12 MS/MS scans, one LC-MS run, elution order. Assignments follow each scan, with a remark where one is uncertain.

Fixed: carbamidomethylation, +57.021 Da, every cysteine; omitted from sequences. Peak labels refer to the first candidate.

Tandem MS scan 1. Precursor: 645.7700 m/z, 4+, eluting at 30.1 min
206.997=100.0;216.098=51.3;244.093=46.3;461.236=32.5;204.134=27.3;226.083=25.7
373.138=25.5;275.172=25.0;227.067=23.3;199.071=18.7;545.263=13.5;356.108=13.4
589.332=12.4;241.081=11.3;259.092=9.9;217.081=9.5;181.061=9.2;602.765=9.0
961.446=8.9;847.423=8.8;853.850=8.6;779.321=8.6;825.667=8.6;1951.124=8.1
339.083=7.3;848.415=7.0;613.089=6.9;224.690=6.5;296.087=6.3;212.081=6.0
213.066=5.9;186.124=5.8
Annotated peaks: y2 +GK = 204.134, y3 +A = 275.172, y5 +GE = 461.236, y6 +K = 589.332, y8 +EE = 847.423, y9 +N = 961.446, y10++ +Q = 545.263, y11++ +D = 602.765, y15++ = 853.850, y20+++ = 779.321, b2 +NE = 244.093, b3 +E = 373.138, y2-H2O = 186.124, b2-H2O = 226.083, b2-NH3 = 227.067, b3-NH3 = 356.108, a2 = 216.098, internal EE-H2O = 241.081, internal EE = 259.092
Proposed peptide: NEEEDQKEDEEDQNEEKGEAGK with an M+1 precursor (very likely, 90%)
PTMs: none; Chemical formula: C100H155N29O51; Bond coverage: 11 of 21; Source protein: High mobility group nucleosome-binding domain-containing protein 5 (HMGN5, P82970); Precursor neutral mass: 2579.051 Da (M+1 peak)

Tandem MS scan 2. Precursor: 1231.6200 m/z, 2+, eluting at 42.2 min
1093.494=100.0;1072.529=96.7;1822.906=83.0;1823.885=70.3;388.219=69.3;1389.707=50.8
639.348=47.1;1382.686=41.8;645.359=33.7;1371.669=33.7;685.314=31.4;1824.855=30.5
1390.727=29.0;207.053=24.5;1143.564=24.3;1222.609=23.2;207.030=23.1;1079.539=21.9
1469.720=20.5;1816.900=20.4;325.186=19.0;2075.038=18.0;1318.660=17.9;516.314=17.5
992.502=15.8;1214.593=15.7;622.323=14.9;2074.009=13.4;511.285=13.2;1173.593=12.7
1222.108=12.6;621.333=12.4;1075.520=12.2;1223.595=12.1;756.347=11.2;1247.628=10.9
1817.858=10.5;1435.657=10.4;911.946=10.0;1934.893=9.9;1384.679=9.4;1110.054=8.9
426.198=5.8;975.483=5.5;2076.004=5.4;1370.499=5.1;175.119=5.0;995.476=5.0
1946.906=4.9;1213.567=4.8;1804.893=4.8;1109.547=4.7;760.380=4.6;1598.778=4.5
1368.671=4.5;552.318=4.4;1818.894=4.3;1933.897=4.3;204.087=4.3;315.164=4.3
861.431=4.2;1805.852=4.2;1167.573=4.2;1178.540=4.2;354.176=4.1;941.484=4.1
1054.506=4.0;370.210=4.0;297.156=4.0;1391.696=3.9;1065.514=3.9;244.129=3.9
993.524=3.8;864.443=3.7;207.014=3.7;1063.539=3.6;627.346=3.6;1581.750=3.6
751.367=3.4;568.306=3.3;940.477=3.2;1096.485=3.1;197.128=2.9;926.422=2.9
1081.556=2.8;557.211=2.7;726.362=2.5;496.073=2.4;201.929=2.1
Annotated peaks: y4 = 388.219, y5 +K = 516.314, y6 +E = 645.359, y7 +D = 760.380, y8 +T = 861.431, y10 +GG = 975.483, y11 +P = 1072.529, y12 +A = 1143.564, y13 +A = 1214.593, y15 +PA = 1382.686, y16 +S = 1469.720, y19 +PQQ = 1822.906, y19++ = 911.946, y23++ = 1109.547, y24++ +K = 1173.593, b2 +DK = 244.129, b3 +A = 315.164, b5 +PV = 511.285, b6 +Q = 639.348, b8 +PQ = 864.443, b9 +Q = 992.502, b10 +S = 1079.539, b12 +PA = 1247.628, b13 +A = 1318.660, b14 +A = 1389.707, b19 = 1816.900, b21 +EK = 2074.009, y4-H2O = 370.210, y6-H2O = 627.346, y11-H2O = 1054.506, y16-H2O++ = 726.362, y19-H2O = 1804.893, y19-NH3 = 1805.852, y20-NH3 = 1933.897, y22-NH3++ = 1065.514, b3-H2O = 297.156, b6-H2O = 621.333, b6-NH3 = 622.323, p-H2O++ = 1222.108, p-NH3++ = 1222.609, internal PV = 197.128, internal PVQ = 325.186, internal QPQ = 354.176, y23++ isotope = 1110.054, y20-NH3 isotope = 1934.893
Proposed peptide: DKAPVQPQQSPAAAPGGTDEKPSGK with an M+1 precursor (very likely, 90%)
PTMs: none; Chemical formula: C104H169N31O38; Bond coverage: 17 of 24; Source protein: 26S proteasome non-ATPase regulatory subunit 2 (PSMD2, Q13200); Precursor neutral mass: 2461.225 Da (M+1 peak)

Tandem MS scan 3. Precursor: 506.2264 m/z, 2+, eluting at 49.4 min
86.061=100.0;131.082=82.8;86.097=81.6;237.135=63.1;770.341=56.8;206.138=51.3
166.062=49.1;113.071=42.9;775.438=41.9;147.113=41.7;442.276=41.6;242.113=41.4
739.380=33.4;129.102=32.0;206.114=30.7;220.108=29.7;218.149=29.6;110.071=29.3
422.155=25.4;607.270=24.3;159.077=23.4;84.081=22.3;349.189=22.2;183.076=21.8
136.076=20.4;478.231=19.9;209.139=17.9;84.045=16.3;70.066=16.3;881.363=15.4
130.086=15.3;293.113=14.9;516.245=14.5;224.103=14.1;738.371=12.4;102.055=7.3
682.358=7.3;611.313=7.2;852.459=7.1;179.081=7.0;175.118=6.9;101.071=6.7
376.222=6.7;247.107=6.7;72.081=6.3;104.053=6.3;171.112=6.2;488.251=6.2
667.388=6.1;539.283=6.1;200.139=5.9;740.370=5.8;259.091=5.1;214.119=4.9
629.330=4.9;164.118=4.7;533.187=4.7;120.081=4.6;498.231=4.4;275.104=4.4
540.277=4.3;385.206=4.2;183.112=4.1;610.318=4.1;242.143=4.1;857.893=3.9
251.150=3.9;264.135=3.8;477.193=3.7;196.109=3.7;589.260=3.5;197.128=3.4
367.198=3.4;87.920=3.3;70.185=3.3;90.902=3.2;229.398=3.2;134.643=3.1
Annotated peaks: y1 +K = 147.113, y2 +A = 218.149, y3 +M = 349.189, y4 +E = 478.231, y5 +E = 607.270, y6 +Y = 770.341, b2 +(ac)-AQ = 242.113, y1-H2O = 129.102, y1-NH3 = 130.086, y2-H2O = 200.139, y5-H2O = 589.260, y7-NH3 = 881.363, b2-H2O = 224.103, a1 = 86.061, a2 = 214.119, internal YEE = 422.155, immonium E-H2O = 84.045, immonium K-NH3 = 84.081, immonium Q = 101.071, immonium E = 102.055, immonium M = 104.053, immonium Y = 136.076
Proposed peptide: (ac)-AQYEEMAK (near certain, 99%)
PTMs: acetylation on the N-terminus; Chemical formula: C43H66N10O16S; Bond coverage: 6 of 7; Source protein: Keratin, type II cytoskeletal 7 (KRT7, P08729); Precursor neutral mass: 1010.438 Da

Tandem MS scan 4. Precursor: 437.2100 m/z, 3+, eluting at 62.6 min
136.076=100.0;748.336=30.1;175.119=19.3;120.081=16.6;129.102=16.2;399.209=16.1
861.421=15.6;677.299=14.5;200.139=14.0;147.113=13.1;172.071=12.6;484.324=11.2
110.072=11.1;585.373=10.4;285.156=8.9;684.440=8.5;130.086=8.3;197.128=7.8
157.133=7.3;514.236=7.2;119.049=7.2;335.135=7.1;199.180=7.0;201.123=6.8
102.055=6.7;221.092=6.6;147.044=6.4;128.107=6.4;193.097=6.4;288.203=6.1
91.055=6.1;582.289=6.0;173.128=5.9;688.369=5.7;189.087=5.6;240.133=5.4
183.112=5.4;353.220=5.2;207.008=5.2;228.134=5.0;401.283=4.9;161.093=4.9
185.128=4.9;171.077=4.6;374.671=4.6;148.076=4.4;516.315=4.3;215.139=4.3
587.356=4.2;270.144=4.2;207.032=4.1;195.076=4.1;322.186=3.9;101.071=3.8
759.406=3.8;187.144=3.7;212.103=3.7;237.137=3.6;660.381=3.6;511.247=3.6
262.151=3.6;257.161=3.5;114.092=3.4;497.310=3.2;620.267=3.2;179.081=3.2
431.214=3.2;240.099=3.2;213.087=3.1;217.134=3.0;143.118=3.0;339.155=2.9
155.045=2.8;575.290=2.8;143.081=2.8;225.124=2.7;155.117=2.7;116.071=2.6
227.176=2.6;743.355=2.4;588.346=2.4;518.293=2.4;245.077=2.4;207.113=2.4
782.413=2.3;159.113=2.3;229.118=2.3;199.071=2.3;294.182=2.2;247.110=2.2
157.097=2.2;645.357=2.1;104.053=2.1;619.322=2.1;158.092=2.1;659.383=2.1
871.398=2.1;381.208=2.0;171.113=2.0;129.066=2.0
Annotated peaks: y1 +R = 175.119, y2 +S = 262.151, y3 +H = 399.209, y4 +D = 514.236, y5 +Y = 677.299, y5++ = 339.155, y6 +A = 748.336, y6++ = 374.671, y7 +I = 861.421, y7++ = 431.214, b2 +YG = 221.092, y1-NH3 = 158.092, a2 = 193.097, immonium H = 110.072, immonium Y = 136.076
Proposed peptide: YGN(deam)IIAYDHSR (likely, 75%) / YGNIIAYDHSR with an M+1 precursor (long shot, 25%)
Precursor neutral mass: 1308.608 Da

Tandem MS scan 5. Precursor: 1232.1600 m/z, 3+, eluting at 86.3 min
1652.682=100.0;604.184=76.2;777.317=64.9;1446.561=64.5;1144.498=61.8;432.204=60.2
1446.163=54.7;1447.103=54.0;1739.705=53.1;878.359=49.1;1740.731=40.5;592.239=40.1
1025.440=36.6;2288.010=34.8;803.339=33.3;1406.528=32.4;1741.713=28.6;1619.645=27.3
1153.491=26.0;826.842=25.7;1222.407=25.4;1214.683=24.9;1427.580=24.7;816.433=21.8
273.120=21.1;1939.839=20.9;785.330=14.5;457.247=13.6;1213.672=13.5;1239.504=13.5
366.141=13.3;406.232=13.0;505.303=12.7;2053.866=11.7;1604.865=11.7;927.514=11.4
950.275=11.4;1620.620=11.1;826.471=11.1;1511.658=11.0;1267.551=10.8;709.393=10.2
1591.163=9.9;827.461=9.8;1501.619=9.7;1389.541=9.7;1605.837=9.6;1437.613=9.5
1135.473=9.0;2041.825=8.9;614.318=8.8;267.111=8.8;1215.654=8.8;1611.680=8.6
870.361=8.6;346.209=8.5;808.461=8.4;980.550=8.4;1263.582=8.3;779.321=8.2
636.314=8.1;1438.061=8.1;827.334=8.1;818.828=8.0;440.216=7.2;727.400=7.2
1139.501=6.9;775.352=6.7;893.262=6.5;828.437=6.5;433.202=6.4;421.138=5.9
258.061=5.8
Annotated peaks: y3 +PCR = 432.204, y4 +C = 592.239, y6 +GQ = 777.317, y7 +T = 878.359, y8 +F = 1025.440, y9 +Q = 1153.491, y10 +N = 1267.551, y11 +C = 1427.580, y13 +PQ = 1652.682, y13++ = 826.842, y14 +S = 1739.705, y14++ = 870.361, y16 +SL = 1939.839, y17 +N = 2053.866, y19 +PH = 2288.010, y19++ = 1144.498, b5 = 457.247, b8 +GCE = 803.339, b13 = 1406.528, b19 = 2041.825, y9-H2O = 1135.473, y25-H2O++ = 1501.619, b5-NH3 = 440.216, b8-H2O = 785.330, internal SGQ = 273.120, internal PHNSLS = 636.314
Proposed peptide: LASGQGCEPCACDPHNSLSPQCNQFTGQCPCR with an M+1 precursor (likely, 80%) / LASGQGCEPCACDPHN(deam)SLSPQCNQFTGQCPCR (long shot, 10%)
Source protein: Laminin subunit beta-3 (LAMB3, Q13751); Precursor neutral mass: 3693.458 Da (M+1 peak)

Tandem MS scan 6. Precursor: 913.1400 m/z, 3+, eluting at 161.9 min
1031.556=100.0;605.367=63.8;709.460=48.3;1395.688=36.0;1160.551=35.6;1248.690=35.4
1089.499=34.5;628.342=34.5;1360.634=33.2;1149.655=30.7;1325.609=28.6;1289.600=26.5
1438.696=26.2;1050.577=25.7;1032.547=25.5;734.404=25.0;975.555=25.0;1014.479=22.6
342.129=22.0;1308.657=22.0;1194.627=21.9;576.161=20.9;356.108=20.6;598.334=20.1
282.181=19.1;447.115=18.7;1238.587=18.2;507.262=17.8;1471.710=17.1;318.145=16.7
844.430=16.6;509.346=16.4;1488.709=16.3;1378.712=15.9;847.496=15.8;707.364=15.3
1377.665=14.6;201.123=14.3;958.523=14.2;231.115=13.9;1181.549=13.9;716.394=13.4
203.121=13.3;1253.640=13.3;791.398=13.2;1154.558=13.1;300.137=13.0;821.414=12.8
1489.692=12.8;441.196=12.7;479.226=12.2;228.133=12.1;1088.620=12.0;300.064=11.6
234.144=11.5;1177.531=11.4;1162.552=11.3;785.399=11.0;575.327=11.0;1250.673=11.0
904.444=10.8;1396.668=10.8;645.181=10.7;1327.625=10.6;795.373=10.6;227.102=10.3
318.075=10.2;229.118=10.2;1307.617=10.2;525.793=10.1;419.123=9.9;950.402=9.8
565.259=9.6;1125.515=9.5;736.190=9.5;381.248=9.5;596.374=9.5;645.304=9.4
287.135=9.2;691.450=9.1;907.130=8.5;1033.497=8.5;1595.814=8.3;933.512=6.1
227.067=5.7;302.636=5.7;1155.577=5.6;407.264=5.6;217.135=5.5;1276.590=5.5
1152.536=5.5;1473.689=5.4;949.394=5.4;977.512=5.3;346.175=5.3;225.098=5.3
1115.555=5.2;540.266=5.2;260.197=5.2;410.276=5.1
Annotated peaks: y2 +SK = 234.144, y4 +CL = 507.262, y6 +TV = 707.364, y7 +H = 844.430, y10 +GGM = 1089.499, y11 +A = 1160.551, y12 +E = 1289.600, y12++ = 645.304, y13 +A = 1360.634, y14 +Q = 1488.709, y19++ = 1014.479, b4 = 410.276, b5 +V = 509.346, b6 +S = 596.374, b7 +I = 709.460, b10 +PED = 1050.577, b10++ = 525.793, b11 +V = 1149.655, b11++ = 575.327, y22-NH3++ = 1155.577, b7-H2O = 691.450, p-NH3+++ = 907.130, internal PAL = 282.181, internal PED = 342.129, internal PALV = 381.248, internal PEDV = 441.196, internal PEDVV = 540.266
Proposed peptide: KPALVSIPEDVVQAEAGGMHTVCLSK with an M+1 precursor (very likely, 90%)
PTMs: only the fixed ones; Chemical formula: C118H198N32O38S2; Bond coverage: 15 of 25; Source protein: Regulator of chromosome condensation (RCC1, P18754); Precursor neutral mass: 2736.398 Da (M+1 peak)

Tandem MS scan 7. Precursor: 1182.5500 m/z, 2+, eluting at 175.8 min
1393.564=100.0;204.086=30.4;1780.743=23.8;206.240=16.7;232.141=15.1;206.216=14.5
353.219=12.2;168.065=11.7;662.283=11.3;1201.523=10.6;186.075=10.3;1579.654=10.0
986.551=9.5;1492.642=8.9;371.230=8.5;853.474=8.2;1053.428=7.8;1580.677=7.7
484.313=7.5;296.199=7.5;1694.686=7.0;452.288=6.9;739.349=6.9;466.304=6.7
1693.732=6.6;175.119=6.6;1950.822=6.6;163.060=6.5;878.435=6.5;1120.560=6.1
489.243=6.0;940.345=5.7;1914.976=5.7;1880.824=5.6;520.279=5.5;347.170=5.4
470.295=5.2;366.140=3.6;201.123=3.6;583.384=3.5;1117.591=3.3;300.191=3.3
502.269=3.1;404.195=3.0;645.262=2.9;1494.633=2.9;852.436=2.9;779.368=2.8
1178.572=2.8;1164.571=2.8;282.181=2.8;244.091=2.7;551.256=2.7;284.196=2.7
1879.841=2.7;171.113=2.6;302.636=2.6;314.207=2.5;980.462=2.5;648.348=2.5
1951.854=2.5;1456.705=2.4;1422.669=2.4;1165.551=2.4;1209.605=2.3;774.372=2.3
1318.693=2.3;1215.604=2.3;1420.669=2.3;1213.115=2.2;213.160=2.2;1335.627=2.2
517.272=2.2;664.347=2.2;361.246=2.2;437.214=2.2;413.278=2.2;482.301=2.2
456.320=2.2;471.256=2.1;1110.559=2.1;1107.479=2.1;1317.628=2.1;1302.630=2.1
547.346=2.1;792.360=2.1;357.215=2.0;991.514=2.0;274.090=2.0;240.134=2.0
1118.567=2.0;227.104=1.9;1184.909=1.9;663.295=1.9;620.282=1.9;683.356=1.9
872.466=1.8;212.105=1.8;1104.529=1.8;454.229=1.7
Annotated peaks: y1 +R = 175.119, y2 +G = 232.141, y3 +D = 347.170, y5 +AA = 489.243, y6 +M = 620.282, y8 +CC = 940.345, y9 +I = 1053.428, y12 +PQD = 1393.564, y13 +V = 1492.642, y14 +S = 1579.654, y15 +N = 1693.732, y16 +S = 1780.743, y18 +AV = 1950.822, b2 +LS = 201.123, b3 +L = 314.207, b4 +V = 413.278, b5 +A = 484.313, b6 +V = 583.384, b3-H2O = 296.199, b5-H2O = 466.304, b9-H2O = 853.474, a5 = 456.320, internal VA = 171.113, internal LV = 213.160, internal QD = 244.091, internal SLV-H2O = 282.181, internal LVA = 284.196, internal SLV = 300.191, internal VAVS = 357.215, internal SLVA = 371.230, internal PQDI = 454.229
Proposed peptide: LSLVAVSNSVPQDICCMAADGR with an M+1 precursor (very likely, 85%) / LSLVAVSN(deam)SVPQDICCMAADGR (long shot, 5%)
PTMs: only the fixed ones; Chemical formula: C96H163N29O34S3; Bond coverage: 16 of 21; Source protein: WD repeat-containing protein 36 (WDR36, Q8NI36); Precursor neutral mass: 2363.085 Da (M+1 peak)

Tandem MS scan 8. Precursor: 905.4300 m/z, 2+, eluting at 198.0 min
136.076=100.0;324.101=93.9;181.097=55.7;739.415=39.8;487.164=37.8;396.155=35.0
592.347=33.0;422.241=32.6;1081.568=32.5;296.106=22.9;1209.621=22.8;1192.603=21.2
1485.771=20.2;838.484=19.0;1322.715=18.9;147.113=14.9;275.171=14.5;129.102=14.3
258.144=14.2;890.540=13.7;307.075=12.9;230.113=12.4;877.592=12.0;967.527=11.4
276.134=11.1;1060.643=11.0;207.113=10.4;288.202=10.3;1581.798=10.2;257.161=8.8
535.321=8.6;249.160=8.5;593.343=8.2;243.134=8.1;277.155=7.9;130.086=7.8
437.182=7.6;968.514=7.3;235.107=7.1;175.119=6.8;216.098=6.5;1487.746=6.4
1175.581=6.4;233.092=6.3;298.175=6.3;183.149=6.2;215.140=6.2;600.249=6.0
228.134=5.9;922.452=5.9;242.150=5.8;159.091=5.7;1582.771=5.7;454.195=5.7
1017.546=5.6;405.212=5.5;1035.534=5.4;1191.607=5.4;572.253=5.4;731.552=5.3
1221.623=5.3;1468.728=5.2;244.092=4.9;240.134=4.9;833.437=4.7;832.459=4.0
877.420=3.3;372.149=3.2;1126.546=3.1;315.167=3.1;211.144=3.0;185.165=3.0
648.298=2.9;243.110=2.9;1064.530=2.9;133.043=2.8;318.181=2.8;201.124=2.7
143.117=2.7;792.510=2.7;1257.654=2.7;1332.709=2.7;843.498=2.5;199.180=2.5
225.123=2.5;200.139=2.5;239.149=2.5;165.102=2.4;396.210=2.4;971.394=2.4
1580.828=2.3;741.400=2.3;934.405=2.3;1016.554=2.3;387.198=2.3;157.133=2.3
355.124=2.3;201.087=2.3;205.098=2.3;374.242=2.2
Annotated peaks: y1 +K = 147.113, y2 +Q = 275.171, y3 +F = 422.241, y4 +L = 535.321, y5 +G = 592.347, y6 +F = 739.415, y7 +V = 838.484, y8 +E = 967.527, y9 +N = 1081.568, y10 +Q = 1209.621, y11 +L = 1322.715, y12 +Y = 1485.771, b2 +YC = 324.101, b3 +Y = 487.164, b4 +L = 600.249, b7 +QNE = 971.394, y1-H2O = 129.102, y1-NH3 = 130.086, y2-H2O = 257.161, y2-NH3 = 258.144, y3-NH3 = 405.212, y10-H2O = 1191.607, y10-NH3 = 1192.603, a2 = 296.106, a4 = 572.253, internal FG = 205.098, internal NE-CO = 216.098, internal LQ = 242.150, internal QN = 243.110, internal NE = 244.092, internal YL-CO = 249.160, internal FQ = 276.134, internal YL = 277.155, internal FGL = 318.181, internal QNE = 372.149, internal CYL = 437.182, immonium C(cam) = 133.043, immonium Y = 136.076
Proposed peptide: YCYLQNEVFGLFQK with an M+1 precursor (very likely, 90%)
PTMs: only the fixed ones; Chemical formula: C85H121N19O23S; Bond coverage: 12 of 13; Source protein: Desmoplakin (DSP, P15924); Precursor neutral mass: 1808.845 Da (M+1 peak)

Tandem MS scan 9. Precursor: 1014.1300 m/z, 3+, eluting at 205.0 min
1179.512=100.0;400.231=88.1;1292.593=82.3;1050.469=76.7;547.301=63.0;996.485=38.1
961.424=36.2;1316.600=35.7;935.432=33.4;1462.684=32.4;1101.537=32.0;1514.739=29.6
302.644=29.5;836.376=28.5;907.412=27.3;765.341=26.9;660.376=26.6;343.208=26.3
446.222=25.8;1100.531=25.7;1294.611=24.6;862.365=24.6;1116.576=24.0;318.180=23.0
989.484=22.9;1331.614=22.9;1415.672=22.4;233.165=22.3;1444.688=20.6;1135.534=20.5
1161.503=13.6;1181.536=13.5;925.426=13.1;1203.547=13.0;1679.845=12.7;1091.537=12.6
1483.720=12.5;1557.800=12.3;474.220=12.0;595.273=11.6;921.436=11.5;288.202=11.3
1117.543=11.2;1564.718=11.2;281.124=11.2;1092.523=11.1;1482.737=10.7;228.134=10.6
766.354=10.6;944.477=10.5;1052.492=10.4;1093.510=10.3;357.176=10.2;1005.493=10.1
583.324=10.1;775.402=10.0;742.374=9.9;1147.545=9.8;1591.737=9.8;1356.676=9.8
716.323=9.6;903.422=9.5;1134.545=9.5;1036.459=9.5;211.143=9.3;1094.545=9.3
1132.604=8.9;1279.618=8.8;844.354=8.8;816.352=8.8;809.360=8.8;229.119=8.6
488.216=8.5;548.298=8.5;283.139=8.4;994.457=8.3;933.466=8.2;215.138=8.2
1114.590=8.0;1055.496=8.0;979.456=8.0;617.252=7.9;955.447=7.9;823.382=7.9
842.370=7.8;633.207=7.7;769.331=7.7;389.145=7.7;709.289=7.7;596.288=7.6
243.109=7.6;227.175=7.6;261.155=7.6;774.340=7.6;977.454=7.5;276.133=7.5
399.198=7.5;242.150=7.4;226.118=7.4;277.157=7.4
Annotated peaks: y3 +PAR = 343.208, y4 +G = 400.231, y5 +F = 547.301, y6 +L = 660.376, y7 +D = 775.402, y8 +C = 935.432, y9 +D = 1050.469, y10 +E = 1179.512, y11 +L = 1292.593, y13 +GL = 1462.684, y14 +E = 1591.737, y22++ = 1203.547, b5 = 474.220, b8 +CDL = 862.365, b9 +V = 961.424, y10-H2O = 1161.503, y13-H2O = 1444.688, y15-NH3++ = 823.382, y24-NH3++ = 1331.614, b8-H2O = 844.354, a5 = 446.222, internal GPA = 226.118, internal LL = 227.175, internal DL = 229.119, internal NQ = 243.109, internal LFG = 318.180, internal DLC = 389.145, internal CDLV = 488.216
Proposed peptide: ASSDLCDLVSNQSAEGLLEDCDLFGPAR with an M+1 precursor (very likely, 85%) / something else (long shot, 15%)
PTMs: only the fixed ones; Chemical formula: C125H199N35O49S2; Bond coverage: 15 of 27; Source protein: Zinc finger MYM-type protein 3 (ZMYM3, Q14202); Precursor neutral mass: 3039.368 Da (M+1 peak)

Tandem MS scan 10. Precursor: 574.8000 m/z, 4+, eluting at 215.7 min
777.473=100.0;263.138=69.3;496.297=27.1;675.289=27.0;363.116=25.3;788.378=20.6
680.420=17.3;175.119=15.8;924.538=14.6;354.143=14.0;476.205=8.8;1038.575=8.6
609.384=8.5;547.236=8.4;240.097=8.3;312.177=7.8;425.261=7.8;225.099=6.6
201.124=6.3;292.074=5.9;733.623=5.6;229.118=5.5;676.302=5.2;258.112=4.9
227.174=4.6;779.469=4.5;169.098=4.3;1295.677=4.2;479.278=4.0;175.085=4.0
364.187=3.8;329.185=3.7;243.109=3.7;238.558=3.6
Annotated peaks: y1 +R = 175.119, y2 +H = 312.177, y3 +I = 425.261, y4 +A = 496.297, y5 +I = 609.384, y6 +A = 680.420, y7 +P = 777.473, y8 +F = 924.538, y9 +N = 1038.575, y11 +EQ = 1295.677, b2 +CM = 292.074, b3 +A = 363.116, b4 +L = 476.205, b5 +A = 547.236, b6 +Q = 675.289, b7 +L = 788.378, y4-NH3 = 479.278, internal PA = 169.098, internal VE-CO = 201.124, internal LL = 227.174, internal VE = 229.118, internal QN = 243.109
Proposed peptide: CMALAQLLVEQNFPAIAIHR with an M+1 precursor (likely, 65%) / CMALAQLLVEQ(deam)NFPAIAIHR (long shot, 20%) / CMALAQLLVEQN(deam)FPAIAIHR (long shot, 5%)
Source protein: ATP-dependent RNA helicase DDX39A (DDX39A, O00148); Precursor neutral mass: 2295.171 Da (M+1 peak)

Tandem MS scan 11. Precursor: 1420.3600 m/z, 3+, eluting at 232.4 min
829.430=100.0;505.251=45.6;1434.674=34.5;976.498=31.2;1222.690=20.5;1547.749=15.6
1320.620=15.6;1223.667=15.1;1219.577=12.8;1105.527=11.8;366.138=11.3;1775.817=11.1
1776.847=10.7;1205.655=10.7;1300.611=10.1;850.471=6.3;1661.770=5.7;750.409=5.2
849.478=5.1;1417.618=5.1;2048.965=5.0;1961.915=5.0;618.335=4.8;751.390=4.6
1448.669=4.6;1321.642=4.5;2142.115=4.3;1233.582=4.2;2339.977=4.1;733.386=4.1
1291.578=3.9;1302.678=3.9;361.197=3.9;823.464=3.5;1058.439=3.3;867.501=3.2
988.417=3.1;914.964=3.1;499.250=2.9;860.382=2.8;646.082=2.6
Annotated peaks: y2 +WR = 361.197, y4 +GS = 505.251, y5 +I = 618.335, y7 +PN = 829.430, y8 +F = 976.498, y9 +E = 1105.527, y10 +N = 1219.577, y11 +T = 1320.620, y12 +N = 1434.674, y13 +I = 1547.749, y14 +N = 1661.770, y15 +N = 1775.817, y16 +W = 1961.915, y17 +S = 2048.965, b9 = 867.501, b12 +QNL = 1222.690, b8-H2O = 750.409, b8-NH3 = 751.390, b9-H2O = 849.478, b9-NH3 = 850.471, b12-NH3 = 1205.655, internal PSSVQ = 499.250
Proposed peptide: ANTLGPTLVQNLPSSVQTVCESWNNINTNEFPNIGSWR with an M+1 precursor (toss-up, 55%) / ANTLGPTLVQN(deam)LPSSVQTVCESWNNINTNEFPNIGSWR (long shot, 15%) / ANTLGPTLVQ(deam)NLPSSVQTVCESWNNINTNEFPNIGSWR (long shot, 10%) / ANTLGPTLVQNLPSSVQ(deam)TVCESWNNINTNEFPNIGSWR (long shot, 5%)
Source protein: E3 ubiquitin-protein ligase UBR4 (UBR4, Q5T4S7); Precursor neutral mass: 4258.058 Da (M+1 peak)

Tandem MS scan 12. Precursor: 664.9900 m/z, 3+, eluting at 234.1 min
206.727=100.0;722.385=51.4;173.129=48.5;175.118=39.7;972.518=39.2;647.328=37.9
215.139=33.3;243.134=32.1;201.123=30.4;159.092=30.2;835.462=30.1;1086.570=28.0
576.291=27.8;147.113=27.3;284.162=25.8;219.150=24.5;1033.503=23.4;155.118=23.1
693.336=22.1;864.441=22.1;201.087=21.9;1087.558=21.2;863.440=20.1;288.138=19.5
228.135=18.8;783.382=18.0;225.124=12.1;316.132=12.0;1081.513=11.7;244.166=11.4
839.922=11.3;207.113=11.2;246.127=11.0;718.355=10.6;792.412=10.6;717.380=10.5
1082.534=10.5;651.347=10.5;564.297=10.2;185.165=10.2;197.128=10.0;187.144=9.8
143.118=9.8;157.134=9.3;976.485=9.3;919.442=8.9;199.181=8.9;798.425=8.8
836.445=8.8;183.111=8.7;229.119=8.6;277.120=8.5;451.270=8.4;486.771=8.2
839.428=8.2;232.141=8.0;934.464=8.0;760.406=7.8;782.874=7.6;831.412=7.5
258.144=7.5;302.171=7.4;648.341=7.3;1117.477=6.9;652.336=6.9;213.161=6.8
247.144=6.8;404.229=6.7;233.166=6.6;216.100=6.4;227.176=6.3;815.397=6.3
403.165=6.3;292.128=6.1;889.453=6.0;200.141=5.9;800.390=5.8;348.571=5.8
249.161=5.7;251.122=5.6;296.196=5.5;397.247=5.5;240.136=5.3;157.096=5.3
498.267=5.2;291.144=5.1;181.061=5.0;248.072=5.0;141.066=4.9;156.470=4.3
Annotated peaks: y1 +R = 175.118, y3 +LY = 451.270, y5 +AE = 651.347, y6 +A = 722.385, y7 +L = 835.462, y8 +H = 972.518, y8++ = 486.771, y9 +N = 1086.570, y11++ +YW = 718.355, y12++ +E = 782.874, y13++ +L = 839.428, y14++ +C = 919.442, b2 +(ac)-IC = 316.132, a2 = 288.138, internal CLE = 403.165, immonium W = 159.092
Proposed peptide: (ac)-ICLEYWNHLAAELYR (near certain, 99%)
PTMs: acetylation on the N-terminus; Chemical formula: C92H133N23O25S; Bond coverage: 11 of 14; Source protein: Exportin-1 (XPO1, O14980); Precursor neutral mass: 1991.948 Da

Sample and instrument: Organism(s): Homo sapiens. Sample details: strain: OVISE; material: cultured cells; genotype: ARID1A mutant with tet-inducible wild-type ARID1A; treatment: doxycycline (ARID1A induction); dose: 1 µg/ml; time: 96 h; medium: RPMI 1640 with 10% fetal calf serum. Peptides were produced with trypsin as the protease. The data were collected using HCD fragmentation.